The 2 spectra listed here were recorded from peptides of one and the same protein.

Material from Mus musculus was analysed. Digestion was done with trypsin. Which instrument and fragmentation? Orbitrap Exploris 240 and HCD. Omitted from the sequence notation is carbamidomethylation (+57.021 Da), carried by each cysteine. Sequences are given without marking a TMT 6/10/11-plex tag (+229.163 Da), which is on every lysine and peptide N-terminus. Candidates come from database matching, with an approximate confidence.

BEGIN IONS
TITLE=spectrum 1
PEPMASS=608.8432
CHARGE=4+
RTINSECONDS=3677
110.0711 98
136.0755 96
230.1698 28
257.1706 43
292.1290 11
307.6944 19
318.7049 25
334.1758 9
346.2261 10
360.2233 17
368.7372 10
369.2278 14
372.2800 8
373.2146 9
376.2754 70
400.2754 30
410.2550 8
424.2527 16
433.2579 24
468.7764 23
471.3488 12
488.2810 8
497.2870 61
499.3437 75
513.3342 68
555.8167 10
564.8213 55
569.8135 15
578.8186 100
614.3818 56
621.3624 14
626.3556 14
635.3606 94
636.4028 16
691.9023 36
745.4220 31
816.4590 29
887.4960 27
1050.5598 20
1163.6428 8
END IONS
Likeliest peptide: GLVHTQAGYLLYAAMTHK
How sure: 99%
Ions assigned: 376.2754 y1, 513.3342 y2, 257.1706 y2^2, 614.3818 y3, 307.6944 y3^2, 745.4220 y4, 373.2146 y4^2, 816.4590 y5, 887.4960 y6, 1050.5598 y7, 1163.6428 y8, 400.2754 b2, 499.3437 b3, 636.4028 b4, 318.7049 b4^2, 369.2278 b5^2, 433.2579 b6^2, 468.7764 b7^2, 497.2870 b8^2, 578.8186 b9^2, 635.3606 b10^2, 691.9023 b11^2, 360.2233 b5-18^2, 424.2527 b6-18^2, 488.2810 b8-18^2, 569.8135 b9-18^2, 626.3556 b10-18^2, 372.2800 a2, 471.3488 a3, 292.1290 int. AGY, 334.1758 int. GYL, 110.0711 imm(H), 136.0755 imm(Y), 230.1698 intact tag

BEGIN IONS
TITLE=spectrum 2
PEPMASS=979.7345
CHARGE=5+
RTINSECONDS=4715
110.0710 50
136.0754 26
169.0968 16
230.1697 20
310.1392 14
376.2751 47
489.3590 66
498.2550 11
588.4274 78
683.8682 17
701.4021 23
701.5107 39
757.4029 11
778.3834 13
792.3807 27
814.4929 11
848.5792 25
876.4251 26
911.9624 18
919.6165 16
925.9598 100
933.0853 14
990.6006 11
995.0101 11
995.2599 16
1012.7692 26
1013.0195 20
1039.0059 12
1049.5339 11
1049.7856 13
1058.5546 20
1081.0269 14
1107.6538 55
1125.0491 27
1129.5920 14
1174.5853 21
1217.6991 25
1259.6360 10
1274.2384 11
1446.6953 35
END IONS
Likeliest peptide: LGTAEIEDAMADHPAVPETAVIGYPHDIKGEAAFAFIVLK
How sure: 99%
Ions assigned: 376.2751 y1, 489.3590 y2, 588.4274 y3, 701.5107 y4, 848.5792 y5, 919.6165 y6, 933.0853 y13^2, 990.6006 y14^2, 1107.6538 y16^2, 1217.6991 y18^2, 1274.2384 y19^2, 701.4021 b5, 814.4929 b6, 1058.5546 b8, 1129.5920 b9, 1446.6953 b12, 792.3807 b13^2, 876.4251 b15^2, 925.9598 b16^2, 1039.0059 b18^2, 1125.0491 b20^2, 1174.5853 b21^2, 1259.6360 b23^2, 169.0968 int. PA, 498.2550 int. PETAV, 110.0710 imm(H), 136.0754 imm(Y), 230.1697 intact tag

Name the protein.
Acetyl-coenzyme A synthetase 2-like, mitochondrial (Acss1, Q99NB1).

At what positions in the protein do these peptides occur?
GLVHTQAGYLLYAAMTHK (296-313), LGTAEIEDAMADHPAVPETAVIGYPHDIKGEAAFAFIVLK (553-592).

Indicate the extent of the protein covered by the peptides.
The protein has 682 residues and they cover 58 of them (9%).